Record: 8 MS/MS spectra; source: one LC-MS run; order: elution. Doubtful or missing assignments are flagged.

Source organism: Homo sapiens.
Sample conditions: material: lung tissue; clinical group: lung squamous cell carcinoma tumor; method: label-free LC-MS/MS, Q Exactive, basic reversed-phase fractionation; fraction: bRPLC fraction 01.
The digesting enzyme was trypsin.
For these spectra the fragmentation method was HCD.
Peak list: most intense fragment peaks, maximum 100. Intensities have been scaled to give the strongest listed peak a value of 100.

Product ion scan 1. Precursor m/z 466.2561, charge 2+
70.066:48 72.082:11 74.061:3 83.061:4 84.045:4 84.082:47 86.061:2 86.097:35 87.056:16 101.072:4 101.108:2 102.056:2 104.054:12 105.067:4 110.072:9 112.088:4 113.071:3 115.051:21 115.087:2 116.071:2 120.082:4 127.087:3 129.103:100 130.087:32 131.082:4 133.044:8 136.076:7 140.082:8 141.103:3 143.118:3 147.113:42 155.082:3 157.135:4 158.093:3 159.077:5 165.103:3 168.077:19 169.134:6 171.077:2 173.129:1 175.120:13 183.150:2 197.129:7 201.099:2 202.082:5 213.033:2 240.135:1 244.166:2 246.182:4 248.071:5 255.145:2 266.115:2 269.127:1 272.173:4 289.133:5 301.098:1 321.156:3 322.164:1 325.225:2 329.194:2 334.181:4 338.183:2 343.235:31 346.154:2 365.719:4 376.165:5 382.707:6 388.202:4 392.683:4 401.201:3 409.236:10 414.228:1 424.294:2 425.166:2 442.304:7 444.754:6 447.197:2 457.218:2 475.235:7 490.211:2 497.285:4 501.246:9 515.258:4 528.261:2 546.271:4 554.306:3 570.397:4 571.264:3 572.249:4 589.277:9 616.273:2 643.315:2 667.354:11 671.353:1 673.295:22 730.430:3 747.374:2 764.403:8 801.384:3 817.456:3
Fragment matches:
| m/z | ion |
|---|---|
| 147.113 | y1+ +K |
| 246.182 | y2+ +V |
| 343.235 | y3+ +P |
| 442.304 | y4+ +V |
| 570.397 | y5+ +K |
| 730.430 | y6+ +C(+57.02) |
| 365.719 | y6++ |
| 817.456 | y7+ +S |
| 409.236 | y7++ |
| 115.051 | b1+ +(+43.01)-A |
| 202.082 | b2+ +S |
| 490.211 | b4+ +C(+57.02)K |
| 589.277 | b5+ +V |
| 129.103 | y1-H2O+ |
| 130.087 | y1-NH3+ |
| 325.225 | y3-H2O+ |
| 424.294 | y4-H2O+ |
| 571.264 | b5-H2O+ |
| 572.249 | b5-NH3+ |
| 87.056 | a1+ |
| 376.165 | int(SC(+57.02)K) |
| 388.202 | int(C(+57.02)KV) |
| 475.235 | int(SC(+57.02)KV) |
| 70.066 | Imm-P |
| 72.082 | Imm-V |
| 84.082 | Imm-K-NH3 |
| 101.108 | Imm-K |
| 133.044 | Imm-C(cam) |
Peptide: (+43.01)-ASC(+57.02)KVPVK
Reliability: firm
Protein: Beta-2-glycoprotein 1 (APOH, P02749)

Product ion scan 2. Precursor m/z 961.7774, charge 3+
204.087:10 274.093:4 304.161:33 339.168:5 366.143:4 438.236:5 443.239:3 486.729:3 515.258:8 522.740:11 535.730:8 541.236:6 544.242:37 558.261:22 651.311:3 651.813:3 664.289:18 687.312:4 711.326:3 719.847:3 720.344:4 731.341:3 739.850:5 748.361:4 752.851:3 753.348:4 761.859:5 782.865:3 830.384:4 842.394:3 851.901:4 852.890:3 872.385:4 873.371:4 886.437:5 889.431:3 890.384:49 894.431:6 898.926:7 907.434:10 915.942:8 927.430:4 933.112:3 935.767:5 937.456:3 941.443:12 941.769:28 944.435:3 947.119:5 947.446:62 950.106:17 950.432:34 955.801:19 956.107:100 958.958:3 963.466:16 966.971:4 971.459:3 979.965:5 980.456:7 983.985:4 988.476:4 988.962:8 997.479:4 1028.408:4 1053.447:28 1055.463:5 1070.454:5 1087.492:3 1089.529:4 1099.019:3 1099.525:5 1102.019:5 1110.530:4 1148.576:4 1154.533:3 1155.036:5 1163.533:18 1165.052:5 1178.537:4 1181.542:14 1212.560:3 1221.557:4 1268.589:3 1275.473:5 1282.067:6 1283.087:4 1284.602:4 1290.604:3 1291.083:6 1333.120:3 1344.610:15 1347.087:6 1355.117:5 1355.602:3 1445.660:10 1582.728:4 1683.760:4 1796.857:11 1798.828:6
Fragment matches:
| m/z | ion |
|---|---|
| 304.161 | y2+ +ER |
| 664.289 | y6+ |
| 890.384 | y8+ +PE |
| 1053.447 | y9+ +Y |
| 1181.542 | y10+ +K |
| 1344.610 | y11+ +Y |
| 1445.660 | y12+ +T |
| 1582.728 | y13+ +H |
| 1683.760 | y14+ +T |
| 842.394 | y14++ |
| 1796.857 | y15+ +I |
| 898.926 | y15++ |
| 1099.019 | y18++ +RED |
| 1163.533 | y19++ +E |
| 443.239 | b4+ |
| 558.261 | b5+ +D |
| 687.312 | b6+ +E |
| 486.729 | b8++ +RE |
| 1087.492 | b9+ +D |
| 544.242 | b9++ |
| 651.311 | b11++ +IT |
| 719.847 | b12++ +H |
| 851.901 | b14++ +TY |
| 915.942 | b15++ +K |
| 997.479 | b16++ +Y |
| 1110.530 | b18++ +PE |
| 1290.604 | b22++ |
| 1355.117 | b23++ +E |
| 872.385 | y8-H2O+ |
| 873.371 | y8-NH3+ |
| 782.865 | y13-H2O++ |
| 947.446 | y16-H2O++ |
| 1154.533 | y19-H2O++ |
| 1155.036 | y19-NH3++ |
| 541.236 | b5-NH3+ |
| 1070.454 | b9-NH3+ |
| 535.730 | b9-NH3++ |
| 1284.602 | b11-NH3+ |
| 711.326 | b12-NH3++ |
| 761.859 | b13-NH3++ |
| 907.434 | b15-NH3++ |
| 988.476 | b16-H2O++ |
| 988.962 | b16-NH3++ |
| 1102.019 | b18-NH3++ |
| 1282.067 | b22-NH3++ |
| 956.107 | prec-NH3+++ |
| 651.813 | b11++ M+1 |
| 720.344 | b12++ M+1 |
| 1099.525 | y18++ M+1 |
Peptide: (+43.01)-SVGRDEREDITHTYKYPEGSSEER
Reliability: firm
Protein: Protein-glutamine gamma-glutamyltransferase 2 (TGM2, P21980)

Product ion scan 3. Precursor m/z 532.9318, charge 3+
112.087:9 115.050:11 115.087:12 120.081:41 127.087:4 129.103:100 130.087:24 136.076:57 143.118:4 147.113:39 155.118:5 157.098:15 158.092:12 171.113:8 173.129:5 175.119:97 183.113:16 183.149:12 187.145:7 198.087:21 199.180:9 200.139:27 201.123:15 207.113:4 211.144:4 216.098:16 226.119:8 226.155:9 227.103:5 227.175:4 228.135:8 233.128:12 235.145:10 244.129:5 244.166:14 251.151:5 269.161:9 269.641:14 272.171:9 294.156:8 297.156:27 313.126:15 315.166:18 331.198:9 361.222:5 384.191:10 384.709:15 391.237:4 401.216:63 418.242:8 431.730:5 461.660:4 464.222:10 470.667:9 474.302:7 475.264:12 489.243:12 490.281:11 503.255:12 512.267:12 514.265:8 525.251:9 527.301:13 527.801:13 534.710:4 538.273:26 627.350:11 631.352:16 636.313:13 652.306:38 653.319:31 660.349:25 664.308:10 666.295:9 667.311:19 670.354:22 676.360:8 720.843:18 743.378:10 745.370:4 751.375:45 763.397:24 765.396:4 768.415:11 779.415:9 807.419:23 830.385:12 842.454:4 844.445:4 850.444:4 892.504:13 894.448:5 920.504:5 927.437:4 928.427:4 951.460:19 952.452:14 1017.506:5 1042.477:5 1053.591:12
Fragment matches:
| m/z | ion |
|---|---|
| 175.119 | y1+ +R |
| 401.216 | y3+ +PE |
| 538.273 | y4+ +H |
| 269.641 | y4++ |
| 667.311 | y5+ +E |
| 830.385 | y6+ +Y |
| 927.437 | y7+ +P |
| 464.222 | y7++ |
| 1042.477 | y8+ +D |
| 664.308 | y10++ +ER |
| 720.843 | y11++ +I |
| 157.098 | b1+ +(+43.01)-L |
| 670.354 | b5+ |
| 158.092 | y1-NH3+ |
| 384.191 | y3-NH3+ |
| 269.161 | b4-H2O++ |
| 653.319 | b5-NH3+ |
| 129.103 | a1+ |
| 514.265 | int(IERD) |
| 112.087 | Imm-R-NH3 |
| 136.076 | Imm-Y |
Peptide: (+43.01)-LIERDPYEHPER
Reliability: firm
Protein: Tyrosine-protein phosphatase non-receptor type 23 (PTPN23, Q9H3S7)

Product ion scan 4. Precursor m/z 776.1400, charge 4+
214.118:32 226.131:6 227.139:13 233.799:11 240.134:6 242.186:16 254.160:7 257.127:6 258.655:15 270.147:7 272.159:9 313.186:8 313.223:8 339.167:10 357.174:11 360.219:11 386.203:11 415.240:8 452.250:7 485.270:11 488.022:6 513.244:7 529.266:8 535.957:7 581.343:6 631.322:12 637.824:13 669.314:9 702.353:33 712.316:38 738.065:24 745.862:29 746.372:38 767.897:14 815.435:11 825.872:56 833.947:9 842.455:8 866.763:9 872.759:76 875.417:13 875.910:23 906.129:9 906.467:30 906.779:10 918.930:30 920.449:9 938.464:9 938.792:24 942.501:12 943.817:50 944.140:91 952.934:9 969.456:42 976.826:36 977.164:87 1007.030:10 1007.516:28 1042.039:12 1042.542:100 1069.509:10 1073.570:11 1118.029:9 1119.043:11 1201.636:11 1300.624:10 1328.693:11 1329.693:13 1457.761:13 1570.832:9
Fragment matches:
| m/z | ion |
|---|---|
| 258.655 | y4++ |
| 415.240 | y7++ +LAE |
| 637.824 | y11++ |
| 702.353 | y12++ +E |
| 745.862 | y13++ +S |
| 825.872 | y14++ +C(+57.02) |
| 875.417 | y15++ +V |
| 918.930 | y16++ +S |
| 969.456 | y17++ +T |
| 1069.509 | y19++ +TV |
| 1118.029 | y20++ +P |
| 872.759 | y23+++ +PRQ |
| 943.817 | y25+++ +NV |
| 976.826 | y26+++ +V |
| 272.159 | b3+ +TAV |
| 386.203 | b4+ +N |
| 485.270 | b5+ +V |
| 313.186 | int(VNV) |
| 977.164 | y26+++ M+1 |
Peptide: TAVNVPRQPTVTSVC(+57.02)SETSQELAEGQRR isolated at M+1
Reliability: fair
Lower-ranked matches: TAVNVPRQ(+0.98)PTVTSVC(+57.02)SETSQELAEGQRR (speculative)
Protein: PDZ and LIM domain protein 5 (PDLIM5, Q96HC4)

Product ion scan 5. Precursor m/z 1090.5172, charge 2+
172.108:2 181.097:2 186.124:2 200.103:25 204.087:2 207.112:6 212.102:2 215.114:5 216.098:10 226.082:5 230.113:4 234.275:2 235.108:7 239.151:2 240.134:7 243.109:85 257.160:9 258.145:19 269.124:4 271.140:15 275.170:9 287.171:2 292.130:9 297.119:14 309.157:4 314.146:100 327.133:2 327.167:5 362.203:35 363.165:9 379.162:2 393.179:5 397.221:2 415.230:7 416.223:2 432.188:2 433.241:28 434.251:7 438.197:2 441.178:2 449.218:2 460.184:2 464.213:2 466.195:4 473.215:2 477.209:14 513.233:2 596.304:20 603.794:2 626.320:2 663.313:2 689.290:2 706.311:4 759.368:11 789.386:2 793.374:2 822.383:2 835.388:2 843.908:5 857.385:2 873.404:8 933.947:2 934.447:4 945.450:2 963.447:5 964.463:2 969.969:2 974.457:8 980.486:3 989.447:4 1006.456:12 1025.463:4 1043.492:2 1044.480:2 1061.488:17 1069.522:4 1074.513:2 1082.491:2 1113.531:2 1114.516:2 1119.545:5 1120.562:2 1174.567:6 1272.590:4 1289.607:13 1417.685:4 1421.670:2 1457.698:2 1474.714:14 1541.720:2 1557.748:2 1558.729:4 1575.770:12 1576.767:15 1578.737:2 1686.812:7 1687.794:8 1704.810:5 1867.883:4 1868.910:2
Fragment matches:
| m/z | ion |
|---|---|
| 275.170 | y2+ +QK |
| 362.203 | y3+ +S |
| 433.241 | y4+ +A |
| 596.304 | y5+ +Y |
| 759.368 | y6+ +Y |
| 873.404 | y7+ +N |
| 974.457 | y8+ +T |
| 1061.488 | y9+ +S |
| 1174.567 | y10+ +I |
| 1289.607 | y11+ +D |
| 1417.685 | y12+ +K |
| 1474.714 | y13+ +G |
| 1575.770 | y14+ +T |
| 933.947 | y16++ +YQ |
| 243.109 | b2+ +(+43.01)-AQ |
| 314.146 | b3+ +A |
| 477.209 | b4+ +Y |
| 706.311 | b6+ +QT |
| 1006.456 | b9+ +GKD |
| 1119.545 | b10+ +I |
| 603.794 | b11++ +S |
| 1421.670 | b13+ +TN |
| 257.160 | y2-H2O+ |
| 258.145 | y2-NH3+ |
| 415.230 | y4-H2O+ |
| 1043.492 | y9-H2O+ |
| 1457.698 | y13-NH3+ |
| 1557.748 | y14-H2O+ |
| 1558.729 | y14-NH3+ |
| 1686.812 | y15-NH3+ |
| 843.908 | y15-NH3++ |
| 226.082 | b2-NH3+ |
| 297.119 | b3-NH3+ |
| 460.184 | b4-NH3+ |
| 689.290 | b6-NH3+ |
| 215.114 | a2+ |
| 172.108 | int(QA-CO) |
| 186.124 | int(GK) |
| 200.103 | int(QA) |
| 207.112 | int(AY-CO) |
| 212.102 | int(QT-H2O) |
| 216.098 | int(TN) |
| 230.113 | int(QT) |
| 235.108 | int(AY) |
| 287.171 | int(TGK) |
| 292.130 | int(YQ) |
| 327.133 | int(YY) |
| 363.165 | int(QAY) |
| 379.162 | int(TNY) |
| 393.179 | int(YQT) |
| 441.178 | int(NYY) |
| 464.213 | int(AYQT) |
| 466.195 | int(STNY) |
| 1576.767 | y14+ M+1 |
Peptide: (+43.01)-AQAYQTGKDISTNYYASQK
Reliability: firm
Protein: Endoplasmin (HSP90B1, P14625)

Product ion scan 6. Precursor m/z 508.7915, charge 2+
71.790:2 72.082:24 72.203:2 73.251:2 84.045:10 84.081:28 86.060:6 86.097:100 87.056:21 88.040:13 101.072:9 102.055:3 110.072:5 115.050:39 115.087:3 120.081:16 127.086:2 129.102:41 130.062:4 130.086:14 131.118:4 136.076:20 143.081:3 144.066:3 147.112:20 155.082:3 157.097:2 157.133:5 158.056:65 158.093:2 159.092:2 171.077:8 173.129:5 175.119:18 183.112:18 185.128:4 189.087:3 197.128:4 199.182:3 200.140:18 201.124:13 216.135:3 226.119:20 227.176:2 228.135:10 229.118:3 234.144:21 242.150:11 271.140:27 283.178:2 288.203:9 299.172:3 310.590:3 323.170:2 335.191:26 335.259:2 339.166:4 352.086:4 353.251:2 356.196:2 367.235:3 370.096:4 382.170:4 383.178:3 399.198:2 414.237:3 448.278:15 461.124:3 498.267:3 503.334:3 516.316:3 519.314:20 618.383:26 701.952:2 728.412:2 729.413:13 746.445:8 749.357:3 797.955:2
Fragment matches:
| m/z | ion |
|---|---|
| 147.112 | y1+ +K |
| 234.144 | y2+ +S |
| 335.191 | y3+ +T |
| 448.278 | y4+ +L |
| 519.314 | y5+ +A |
| 618.383 | y6+ +V |
| 746.445 | y7+ +Q |
| 158.056 | b1+ +(+43.01)-N |
| 271.140 | b2+ +L |
| 399.198 | b3+ +Q |
| 498.267 | b4+ +V |
| 129.102 | y1-H2O+ |
| 130.086 | y1-NH3+ |
| 216.135 | y2-H2O+ |
| 729.413 | y7-NH3+ |
| 382.170 | b3-NH3+ |
| 130.062 | a1+ |
| 157.133 | int(AL-CO) |
| 171.077 | int(TS-H2O) |
| 185.128 | int(AL) |
| 189.087 | int(TS) |
| 200.140 | int(QV-CO) |
| 228.135 | int(QV) |
| 242.150 | int(LQ) |
| 299.172 | int(QVA) |
| 72.082 | Imm-V |
| 84.045 | Imm-Q-NH3 |
| 84.081 | Imm-K-NH3 |
| 86.097 | Imm-L/I |
| 87.056 | Imm-N |
| 101.072 | Imm-Q |
Peptide: (+43.01)-NLQVALTSK
Reliability: firm
Protein: Collagen alpha-3(VI) chain (COL6A3, P12111)

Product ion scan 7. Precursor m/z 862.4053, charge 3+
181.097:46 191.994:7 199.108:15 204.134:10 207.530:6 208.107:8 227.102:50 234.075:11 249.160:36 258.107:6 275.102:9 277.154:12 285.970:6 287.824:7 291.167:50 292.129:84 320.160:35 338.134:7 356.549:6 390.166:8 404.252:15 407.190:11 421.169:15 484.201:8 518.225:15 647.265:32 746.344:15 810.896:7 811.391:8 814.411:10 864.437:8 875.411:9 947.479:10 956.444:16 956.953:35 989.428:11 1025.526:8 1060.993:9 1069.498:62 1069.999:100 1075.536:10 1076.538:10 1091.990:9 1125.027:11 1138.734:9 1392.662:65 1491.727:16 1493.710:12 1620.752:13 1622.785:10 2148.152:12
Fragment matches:
| m/z | ion |
|---|---|
| 204.134 | y2+ +GK |
| 291.167 | y3+ +S |
| 404.252 | y4+ +I |
| 1075.536 | y9+ |
| 1392.662 | y12+ +STE |
| 1491.727 | y13+ +V |
| 1620.752 | y14+ +E |
| 810.896 | y14++ |
| 956.444 | y16++ +YQ |
| 1069.498 | y18++ +PE |
| 320.160 | b2+ +(+43.01)-LY |
| 1060.993 | y18-NH3++ |
| 390.166 | int(PEY) |
| 421.169 | int(EYQ) |
| 518.225 | int(YQPE) |
| 647.265 | int(PEYQE) |
| 811.391 | y14++ M+1 |
| 956.953 | y16++ M+1 |
| 1069.999 | y18++ M+1 |
| 1076.538 | y9+ M+1 |
Peptide: (+43.01)-LYQPEYQEVSTEEQREEISGK
Reliability: firm
Protein: Hypoxia up-regulated protein 1 (HYOU1, Q9Y4L1)

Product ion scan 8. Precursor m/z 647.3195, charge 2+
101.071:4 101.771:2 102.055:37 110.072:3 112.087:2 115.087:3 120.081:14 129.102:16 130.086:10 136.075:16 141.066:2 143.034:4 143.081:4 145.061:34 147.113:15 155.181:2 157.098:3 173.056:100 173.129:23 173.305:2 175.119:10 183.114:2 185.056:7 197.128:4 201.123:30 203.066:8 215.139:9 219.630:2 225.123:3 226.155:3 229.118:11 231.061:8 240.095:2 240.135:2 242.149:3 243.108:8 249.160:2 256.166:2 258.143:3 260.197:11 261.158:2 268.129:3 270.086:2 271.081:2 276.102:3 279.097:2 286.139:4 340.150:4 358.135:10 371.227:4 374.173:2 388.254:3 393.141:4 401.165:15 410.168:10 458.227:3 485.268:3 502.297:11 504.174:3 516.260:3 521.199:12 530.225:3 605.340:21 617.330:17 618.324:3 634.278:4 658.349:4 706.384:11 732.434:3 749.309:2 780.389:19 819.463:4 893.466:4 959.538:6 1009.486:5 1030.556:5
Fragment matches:
| m/z | ion |
|---|---|
| 147.113 | y1+ +K |
| 260.197 | y2+ +I |
| 388.254 | y3+ +Q |
| 502.297 | y4+ +N |
| 617.330 | y5+ +D |
| 780.389 | y6+ +Y |
| 893.466 | y7+ +L |
| 173.056 | b1+ +(+43.01)-E |
| 286.139 | b2+ +L |
| 401.165 | b3+ +D |
| 129.102 | y1-H2O+ |
| 130.086 | y1-NH3+ |
| 371.227 | y3-NH3+ |
| 485.268 | y4-NH3+ |
| 268.129 | b2-H2O+ |
| 145.061 | a1+ |
| 258.143 | a2+ |
| 201.123 | int(LD-CO) |
| 229.118 | int(LD) |
| 242.149 | int(QI) |
| 243.108 | int(NQ) |
| 279.097 | int(YD) |
| 358.135 | int(DNQ) |
| 393.141 | int(YDN) |
| 521.199 | int(YDNQ) |
| 101.071 | Imm-Q |
| 102.055 | Imm-E |
| 136.075 | Imm-Y |
Peptide: (+43.01)-ELDLYDNQIK
Reliability: firm
Protein: Protein phosphatase 1 regulatory subunit 7 (PPP1R7, Q15435)